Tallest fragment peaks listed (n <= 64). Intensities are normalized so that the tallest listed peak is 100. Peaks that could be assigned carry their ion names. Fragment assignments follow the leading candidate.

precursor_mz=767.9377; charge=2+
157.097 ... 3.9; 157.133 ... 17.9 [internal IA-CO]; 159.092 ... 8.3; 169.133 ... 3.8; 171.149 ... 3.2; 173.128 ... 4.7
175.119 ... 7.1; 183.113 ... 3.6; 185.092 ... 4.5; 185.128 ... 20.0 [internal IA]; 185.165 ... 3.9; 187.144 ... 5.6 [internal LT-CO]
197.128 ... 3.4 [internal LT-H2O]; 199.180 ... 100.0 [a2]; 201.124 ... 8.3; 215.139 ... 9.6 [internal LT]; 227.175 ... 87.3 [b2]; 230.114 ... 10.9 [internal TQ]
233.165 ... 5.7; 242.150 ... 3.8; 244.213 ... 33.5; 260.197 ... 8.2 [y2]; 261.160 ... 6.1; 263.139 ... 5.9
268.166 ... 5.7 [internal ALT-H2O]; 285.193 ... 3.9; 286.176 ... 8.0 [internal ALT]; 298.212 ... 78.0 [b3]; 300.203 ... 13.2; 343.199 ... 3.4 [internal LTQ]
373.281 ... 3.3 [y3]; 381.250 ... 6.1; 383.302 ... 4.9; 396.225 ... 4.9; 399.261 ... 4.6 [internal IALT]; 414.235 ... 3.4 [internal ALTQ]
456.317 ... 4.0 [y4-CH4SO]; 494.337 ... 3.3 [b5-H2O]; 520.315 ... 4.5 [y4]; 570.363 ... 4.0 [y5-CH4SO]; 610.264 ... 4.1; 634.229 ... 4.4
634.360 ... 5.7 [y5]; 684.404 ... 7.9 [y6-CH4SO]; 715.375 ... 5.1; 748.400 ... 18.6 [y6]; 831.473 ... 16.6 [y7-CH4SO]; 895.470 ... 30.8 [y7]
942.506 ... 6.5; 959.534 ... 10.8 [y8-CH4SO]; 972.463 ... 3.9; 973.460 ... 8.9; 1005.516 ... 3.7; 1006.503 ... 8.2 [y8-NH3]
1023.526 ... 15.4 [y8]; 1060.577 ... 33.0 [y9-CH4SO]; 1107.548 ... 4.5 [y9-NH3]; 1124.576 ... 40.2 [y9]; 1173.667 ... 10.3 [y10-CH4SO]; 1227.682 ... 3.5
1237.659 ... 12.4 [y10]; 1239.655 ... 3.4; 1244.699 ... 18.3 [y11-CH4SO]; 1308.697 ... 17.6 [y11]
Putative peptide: LIALTQFNNM[Oxidation]LIK (prob. 99%)
Modified residues: oxidation on M10; Calculated mass: 1533.8589 Da; Backbone bonds with an ion: 10 of 12; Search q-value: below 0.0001; Neutral mass: 1533.861 Da

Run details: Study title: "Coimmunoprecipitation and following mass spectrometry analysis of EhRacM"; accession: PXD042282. The sample analysed here came from Entamoeba histolytica HM-1:IMSS. Sample details: strain: HM-1:IMSS; material: trophozoites; genotype: HA-EhRacM overexpression; treatment: DSP crosslinking; medium: BIS medium; extract: anti-HA co-immunoprecipitation eluate. Proteolysis was carried out with trypsin. Spectrometer: Orbitrap Fusion Lumos.